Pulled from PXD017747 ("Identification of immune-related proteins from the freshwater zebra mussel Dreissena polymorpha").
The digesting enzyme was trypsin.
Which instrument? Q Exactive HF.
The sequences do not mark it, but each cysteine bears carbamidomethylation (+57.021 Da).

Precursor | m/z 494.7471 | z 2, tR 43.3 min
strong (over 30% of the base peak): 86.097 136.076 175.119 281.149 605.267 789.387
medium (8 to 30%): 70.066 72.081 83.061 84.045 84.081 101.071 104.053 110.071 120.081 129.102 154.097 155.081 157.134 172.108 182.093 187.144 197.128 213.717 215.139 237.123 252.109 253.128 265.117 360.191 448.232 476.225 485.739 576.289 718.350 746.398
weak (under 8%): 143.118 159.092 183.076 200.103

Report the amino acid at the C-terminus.
That is arginine (R).

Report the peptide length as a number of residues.
The peptide has 8 residues.

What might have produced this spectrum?
QAALEWDR
Assignment confidence: confident

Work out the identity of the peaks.
imm(L/I) at 86.097 | y1+ at 175.119 | y4+ at 605.267 | y6+ at 789.387 | y3+ at 476.225 | precursor-H2O++ at 485.739 | b2-H2O+ at 182.093 | y5+ at 718.350 | imm(E-H2O) at 84.045 | b3-H2O+ at 253.128 | a2+ at 172.108 | a1+ at 101.071 | b2+ at 200.103 | b2-NH3+ at 183.076 | imm(W) at 159.092

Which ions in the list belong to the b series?
b2.

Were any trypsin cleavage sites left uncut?
It has none.